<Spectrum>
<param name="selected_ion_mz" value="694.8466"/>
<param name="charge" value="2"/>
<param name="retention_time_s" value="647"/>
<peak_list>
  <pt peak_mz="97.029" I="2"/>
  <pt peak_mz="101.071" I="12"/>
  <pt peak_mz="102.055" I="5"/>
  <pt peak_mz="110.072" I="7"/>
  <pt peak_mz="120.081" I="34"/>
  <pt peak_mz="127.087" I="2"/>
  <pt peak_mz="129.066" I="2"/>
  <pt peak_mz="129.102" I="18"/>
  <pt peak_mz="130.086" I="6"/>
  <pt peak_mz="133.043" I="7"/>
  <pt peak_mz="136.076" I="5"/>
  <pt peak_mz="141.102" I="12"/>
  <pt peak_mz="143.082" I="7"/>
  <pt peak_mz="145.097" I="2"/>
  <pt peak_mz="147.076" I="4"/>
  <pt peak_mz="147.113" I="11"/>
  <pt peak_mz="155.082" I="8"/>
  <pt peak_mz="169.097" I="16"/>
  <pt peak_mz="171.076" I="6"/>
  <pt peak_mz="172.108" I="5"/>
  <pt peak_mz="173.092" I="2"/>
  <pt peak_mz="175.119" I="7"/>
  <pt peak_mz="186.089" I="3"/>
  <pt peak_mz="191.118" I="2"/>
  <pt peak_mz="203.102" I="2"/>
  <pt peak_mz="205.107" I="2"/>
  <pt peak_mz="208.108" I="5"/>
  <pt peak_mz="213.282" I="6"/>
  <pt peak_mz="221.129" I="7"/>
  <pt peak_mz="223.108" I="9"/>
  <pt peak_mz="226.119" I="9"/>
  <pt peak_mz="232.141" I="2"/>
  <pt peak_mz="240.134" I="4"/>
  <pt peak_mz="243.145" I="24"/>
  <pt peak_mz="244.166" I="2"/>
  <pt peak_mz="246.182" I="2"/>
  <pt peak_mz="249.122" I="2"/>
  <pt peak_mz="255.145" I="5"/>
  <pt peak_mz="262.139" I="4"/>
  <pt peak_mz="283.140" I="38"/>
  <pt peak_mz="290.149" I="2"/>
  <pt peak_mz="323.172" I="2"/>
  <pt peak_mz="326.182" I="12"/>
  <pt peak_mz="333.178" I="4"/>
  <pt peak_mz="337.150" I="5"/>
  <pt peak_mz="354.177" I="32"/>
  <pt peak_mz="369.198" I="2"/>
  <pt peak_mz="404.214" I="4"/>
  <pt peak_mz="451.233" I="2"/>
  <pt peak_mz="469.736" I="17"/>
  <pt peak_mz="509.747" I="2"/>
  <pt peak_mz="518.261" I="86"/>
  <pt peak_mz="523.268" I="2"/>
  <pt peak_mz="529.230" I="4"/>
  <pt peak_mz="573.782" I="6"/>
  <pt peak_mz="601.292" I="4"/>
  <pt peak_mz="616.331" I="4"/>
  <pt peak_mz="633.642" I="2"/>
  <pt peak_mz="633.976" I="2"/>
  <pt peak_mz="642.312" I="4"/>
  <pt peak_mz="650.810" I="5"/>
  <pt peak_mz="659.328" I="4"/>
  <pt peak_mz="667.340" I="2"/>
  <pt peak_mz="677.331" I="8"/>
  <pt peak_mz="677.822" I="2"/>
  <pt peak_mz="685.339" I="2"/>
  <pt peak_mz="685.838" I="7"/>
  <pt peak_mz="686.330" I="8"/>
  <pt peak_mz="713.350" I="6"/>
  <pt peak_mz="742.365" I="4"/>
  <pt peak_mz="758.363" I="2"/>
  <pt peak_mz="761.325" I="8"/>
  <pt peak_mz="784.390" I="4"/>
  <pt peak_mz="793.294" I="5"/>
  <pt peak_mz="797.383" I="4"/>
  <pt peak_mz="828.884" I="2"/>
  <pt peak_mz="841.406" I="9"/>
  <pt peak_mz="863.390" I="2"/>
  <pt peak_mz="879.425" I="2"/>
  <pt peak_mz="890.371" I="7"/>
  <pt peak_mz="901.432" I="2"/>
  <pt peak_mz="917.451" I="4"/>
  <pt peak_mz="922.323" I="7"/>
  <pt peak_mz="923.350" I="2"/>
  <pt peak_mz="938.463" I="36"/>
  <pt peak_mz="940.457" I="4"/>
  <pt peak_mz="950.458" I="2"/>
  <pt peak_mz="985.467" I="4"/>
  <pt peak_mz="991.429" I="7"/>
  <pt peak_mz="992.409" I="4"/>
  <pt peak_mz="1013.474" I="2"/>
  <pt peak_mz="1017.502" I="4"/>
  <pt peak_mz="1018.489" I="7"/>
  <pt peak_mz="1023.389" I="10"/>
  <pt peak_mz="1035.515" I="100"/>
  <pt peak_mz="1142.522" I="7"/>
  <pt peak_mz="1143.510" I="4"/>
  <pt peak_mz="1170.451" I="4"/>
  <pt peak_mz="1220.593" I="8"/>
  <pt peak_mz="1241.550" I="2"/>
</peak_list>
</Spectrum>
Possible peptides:
1) APGQPPGAALC[Carbamidomethyl]HGR - 99%
Modified residues: carbamidomethylation on C11
Chemical formula: C58H93N21O17S
Calculated mass: 1387.6779 Da
Intensity explained: 62%
Peak identities:
101.071  immonium Q
110.072  immonium H
127.087  internal PG-CO
129.066  internal GA
133.043  immonium C(cam)
141.102  a2
143.082  internal AA
155.082  internal PG
169.097  b2
175.119  y1
186.089  internal GQ
208.108  b3-H2O
226.119  b3
232.141  y2
283.140  internal PGQ
323.172  internal QPP
326.182  a4
337.150  b4-NH3
354.177  b4
369.198  y3
451.233  b5
469.736  y9 2+
509.747  y10-NH3 2+
518.261  y10 2+
529.230  y4
573.782  y11-NH3 2+
642.312  y5
650.810  y13-NH3 2+
659.328  y13 2+
685.838  parent-H2O 2+
686.330  parent-NH3 2+
713.350  y6
784.390  y7
841.406  y8
938.463  y9
1018.489  y10-NH3
1035.515  y10
1220.593  y12

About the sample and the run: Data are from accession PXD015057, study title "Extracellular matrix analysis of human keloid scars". Sampled organism(s): Homo sapiens. Recorded for this sample: material: dermis (de-epithelialized skin); extract: 0.5 M sodium chloride (loosely bound ECM fraction). Enzyme used for proteolysis: trypsin. Instrument: Q Exactive.